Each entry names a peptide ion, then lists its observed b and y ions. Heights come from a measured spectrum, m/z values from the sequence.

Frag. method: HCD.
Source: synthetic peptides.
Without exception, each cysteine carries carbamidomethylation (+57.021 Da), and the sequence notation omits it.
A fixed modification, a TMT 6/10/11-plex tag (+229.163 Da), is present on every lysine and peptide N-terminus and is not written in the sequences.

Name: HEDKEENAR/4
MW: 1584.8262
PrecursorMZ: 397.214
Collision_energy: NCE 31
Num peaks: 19
175.119 17 y1
184.118 30 b1^2+
246.156 13 y2
248.639 15 b2^2+
306.153 100 b3^2+
323.524 30 b4^3+
360.199 34 y3
366.538 31 b5^3+
367.229 66 b1
409.552 12 b6^3+
484.782 30 b4^2+
488.275 39 y6^2+
489.242 29 y4
496.272 6 b2
545.788 28 y7^2+
549.303 11 b5^2+
610.309 21 y8^2+
611.299 10 b3
618.284 24 y5

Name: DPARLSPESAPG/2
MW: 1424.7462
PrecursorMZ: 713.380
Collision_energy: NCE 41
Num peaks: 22
173.092 100 y2
244.129 7 y3
331.161 2 y4
345.197 71 b1
435.256 6 b6^2+
442.250 4 b2
483.782 2 b7^2+
513.287 9 b3
548.303 31 b8^2+
557.257 3 y6
591.819 29 b9^2+
627.338 10 b10^2+
669.388 4 b4
675.864 1 b11^2+
782.472 1 b5
869.504 2 b6
913.474 1 y9
984.511 1 y10
1081.564 73 y11
1095.600 5 b8
1182.632 5 b9
1253.669 4 b10

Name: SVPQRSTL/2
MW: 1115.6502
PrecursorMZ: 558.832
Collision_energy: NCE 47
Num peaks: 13
132.102 5 y1
233.150 6 y2
317.202 62 b1
399.245 8 b5^2+
416.271 100 b2
442.761 2 b6^2+
476.283 4 y4
493.285 2 b7^2+
513.323 2 b3
604.341 1 y5
641.382 10 b4
701.394 13 y6
800.462 3 y7

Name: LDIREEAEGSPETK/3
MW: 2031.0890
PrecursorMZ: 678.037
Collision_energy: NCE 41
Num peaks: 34
343.254 17 b1
352.213 9 y4^2+
364.237 7 b4^2+
376.276 30 y1
428.758 4 b5^2+
458.281 100 b2
477.323 50 y2
493.279 11 b6^2+
528.798 3 b7^2+
571.365 15 b3
593.319 10 b8^2+
606.366 22 y3
621.830 7 b9^2+
665.346 7 b10^2+
703.419 43 y4
713.872 3 b11^2+
727.466 2 b4
731.373 3 y11^2+
778.394 6 b12^2+
787.915 35 y12^2+
790.451 6 y5
828.918 1 b13^2+
845.428 6 y13^2+
847.472 13 y6
976.515 4 y7
985.552 3 b6
1047.552 5 y8
1056.589 1 b7
1176.595 2 y9
1185.631 3 b8
1242.653 2 b9
1305.637 2 y10
1329.685 3 b10
1555.780 1 b12

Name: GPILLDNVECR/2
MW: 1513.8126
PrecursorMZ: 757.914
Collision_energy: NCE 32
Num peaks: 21
175.119 31 y1
287.192 53 b1
335.150 89 y2
384.244 4 b2
464.192 5 y3
497.328 29 b3
563.261 5 y4
610.413 40 b4
614.821 3 y10^2+
677.304 100 y5
723.497 18 b5
792.331 12 y6
838.524 59 b6
905.415 14 y7
952.567 16 b7
1018.499 12 y8
1051.635 9 b8
1131.583 1 y9
1180.677 20 b9
1228.635 16 y10
1340.708 6 b10

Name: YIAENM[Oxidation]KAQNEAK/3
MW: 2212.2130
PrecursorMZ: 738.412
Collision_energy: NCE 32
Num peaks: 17
376.276 50 y1
393.234 75 b1
447.313 75 y2
506.318 50 b2
576.355 25 y3
577.355 25 b3
623.880 25 y7^2+
662.870 25 b7^2+
690.398 50 y4
698.389 50 b8^2+
706.397 100 b4
762.418 25 b9^2+
818.457 50 y5
819.440 25 b10^2+
854.459 50 y11^2+
889.494 50 y6
911.001 50 y12^2+

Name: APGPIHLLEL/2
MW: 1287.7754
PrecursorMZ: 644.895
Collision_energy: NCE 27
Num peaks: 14
261.145 2 y2
301.207 9 b1
374.229 2 y3
401.742 82 b6^2+
455.282 2 b3
458.284 100 b7^2+
487.313 2 y4
514.826 65 b8^2+
579.348 90 b9^2+
624.372 6 y5
665.418 18 b5
802.477 6 b6
915.561 2 b7
988.583 2 y9

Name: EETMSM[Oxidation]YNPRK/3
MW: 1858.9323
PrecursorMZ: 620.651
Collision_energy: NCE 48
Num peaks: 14
315.218 27 y3^2+
359.213 57 b1
372.240 6 y4^2+
376.276 100 y1
453.772 13 y5^2+
488.255 62 b2
589.303 77 b3
629.430 6 y3
720.344 49 b4
743.473 4 y4
807.376 41 b5
906.536 4 y5
954.411 2 b6
1484.671 4 b10

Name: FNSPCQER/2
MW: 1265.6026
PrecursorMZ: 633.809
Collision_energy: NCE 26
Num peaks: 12
175.119 100 y1
304.162 8 y2
377.239 45 b1
432.220 5 y3
491.282 28 b2
578.314 67 b3
689.304 29 y5
776.336 31 y6
835.397 33 b5
890.378 56 y7
963.456 33 b6
1092.498 86 b7

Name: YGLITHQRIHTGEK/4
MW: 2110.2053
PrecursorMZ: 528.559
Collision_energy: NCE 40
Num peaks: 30
376.276 41 y1
393.234 10 b1
400.235 4 b8^3+
400.727 3 y5^2+
445.588 7 y9^3+
450.255 53 b2
457.768 2 b6^2+
479.270 4 y10^3+
483.616 2 b10^3+
505.318 16 y2
517.298 2 b11^3+
521.798 3 b7^2+
562.340 46 y3
563.339 100 b3
599.349 28 y8^2+
599.848 34 b8^2+
656.390 6 b9^2+
663.387 27 y4
667.878 30 y9^2+
676.423 30 b4
718.402 27 y10^2+
724.920 5 b10^2+
774.944 4 y11^2+
775.444 5 b11^2+
777.471 15 b5
800.446 7 y5
859.997 2 y13^2+
913.530 5 y6
914.530 4 b6
1042.588 3 b7

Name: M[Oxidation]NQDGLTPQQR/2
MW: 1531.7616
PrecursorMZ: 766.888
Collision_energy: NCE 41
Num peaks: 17
175.119 44 y1
303.178 7 y2
377.206 5 b1
431.236 2 y3
491.249 2 b2
528.289 45 y4
619.307 1 b3
629.337 9 y5
734.334 3 b4
742.421 4 y6
791.356 5 b5
799.442 100 y7
904.440 4 b6
914.469 12 y8
1005.487 2 b7
1042.528 6 y9
1156.571 12 y10

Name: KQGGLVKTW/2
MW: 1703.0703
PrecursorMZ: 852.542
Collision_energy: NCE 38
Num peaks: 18
205.097 30 y1
471.810 14 b5^2+
521.345 30 b6^2+
559.332 7 y8^2+
587.428 100 b1
663.403 59 y3
699.974 95 b7^2+
715.487 36 b2
750.497 38 b8^2+
762.471 26 y4
772.508 19 b3
829.530 40 b4
875.555 9 y5
932.577 13 y6
942.614 49 b5
989.598 27 y7
1041.682 59 b6
1117.657 31 y8

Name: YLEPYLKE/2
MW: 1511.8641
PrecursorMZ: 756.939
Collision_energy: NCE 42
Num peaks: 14
391.237 3 y4^2+
393.234 100 b1
505.318 37 y2
506.318 55 b2
618.402 24 y3
635.360 70 b3
683.413 2 b7^2+
732.413 9 b4
781.466 9 y4
878.518 56 y5
895.476 14 b5
1007.561 8 y6
1008.560 7 b6
1120.645 4 y7

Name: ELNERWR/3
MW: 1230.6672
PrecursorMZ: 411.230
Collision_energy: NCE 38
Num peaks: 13
175.119 57 y1
259.153 19 y3^2+
323.675 6 y4^2+
359.213 100 b1
361.198 56 y2
380.696 7 y5^2+
436.245 18 b5^2+
437.238 37 y6^2+
472.297 38 b2
517.299 3 y3
586.340 27 b3
715.382 16 b4
760.385 2 y5